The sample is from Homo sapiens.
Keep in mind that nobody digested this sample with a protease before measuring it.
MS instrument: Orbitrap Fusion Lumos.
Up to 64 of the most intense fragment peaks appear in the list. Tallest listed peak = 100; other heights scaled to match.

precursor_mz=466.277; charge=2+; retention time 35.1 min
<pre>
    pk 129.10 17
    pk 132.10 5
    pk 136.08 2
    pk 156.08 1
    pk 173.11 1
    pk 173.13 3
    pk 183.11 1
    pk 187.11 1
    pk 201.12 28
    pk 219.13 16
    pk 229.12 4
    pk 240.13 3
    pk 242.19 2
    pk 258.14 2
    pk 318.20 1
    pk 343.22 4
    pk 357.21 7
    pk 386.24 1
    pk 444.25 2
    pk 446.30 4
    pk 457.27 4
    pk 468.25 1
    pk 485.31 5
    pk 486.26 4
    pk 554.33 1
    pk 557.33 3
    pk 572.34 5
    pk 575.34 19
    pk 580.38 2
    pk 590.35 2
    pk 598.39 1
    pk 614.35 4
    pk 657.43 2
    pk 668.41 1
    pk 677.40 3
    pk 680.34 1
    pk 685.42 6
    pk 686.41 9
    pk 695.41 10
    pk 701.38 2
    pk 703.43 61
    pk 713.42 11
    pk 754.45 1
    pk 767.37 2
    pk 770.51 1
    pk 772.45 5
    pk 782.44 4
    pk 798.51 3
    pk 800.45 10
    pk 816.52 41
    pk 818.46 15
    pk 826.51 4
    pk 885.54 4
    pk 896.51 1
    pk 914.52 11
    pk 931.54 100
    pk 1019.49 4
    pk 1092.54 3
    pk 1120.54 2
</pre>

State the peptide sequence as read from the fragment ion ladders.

The precursor appears at m/z 466.277 with charge 2+; its neutral mass is 930.539 Da.

y ladder, starting at 19.018 for water plus a proton, read from the C-terminus:
y1 132.10: +113.08 = L/I
y2 219.13: +87.03 = S
y3 318.20: +99.07 = V
y4 446.30: +128.10 = K
y5 575.34: +129.04 = E
y6 703.43: +128.09 = K
y7 816.52: +113.09 = L/I
Step from the last y ion to MH+: 115.03 = D

Reading the b ions from the N-terminus, with a proton (1.007) as the start:
b2 229.12: +228.11 = a gap, perhaps D + L/I, or E + V, or M + P
b3 357.21: +128.09 = K
b4 486.26: +129.05 = E
b5 614.35: +128.09 = K
b6 713.42: +99.07 = V
b7 800.45: +87.03 = S
From the final b ion to the whole peptide (MH+ minus water): 113.09 = L/I

Spectrum assigned to DLKEKVSL (calc. 930.539 Da). These steps cannot tell L from I.

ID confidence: 99%
Peak identities:
m/z 132.10: y(1)+
m/z 219.13: y(2)+
m/z 318.20: y(3)+
m/z 446.30: y(4)+
m/z 575.34: y(5)+
m/z 703.43: y(6)+
m/z 816.52: y(7)+
m/z 229.12: b(2)+
m/z 357.21: b(3)+
m/z 486.26: b(4)+
m/z 614.35: b(5)+
m/z 713.42: b(6)+
m/z 800.45: b(7)+
m/z 557.33: y(5)-H2O+
m/z 685.42: y(6)-H2O+
m/z 686.41: y(6)-NH3+
m/z 343.22: y(6)-H2O++
m/z 798.51: y(7)-H2O+
m/z 468.25: b(4)-H2O+
m/z 695.41: b(6)-H2O+
m/z 782.44: b(7)-H2O+
m/z 201.12: a(2)+
m/z 457.27: prec-H2O++
m/z 931.54: prec+
m/z 187.11: int VS
m/z 240.13: int KE-H2O
m/z 242.19: int LK
m/z 258.14: int KE
m/z 386.24: int KEK
m/z 444.25: int EKVS
m/z 485.31: int KEKV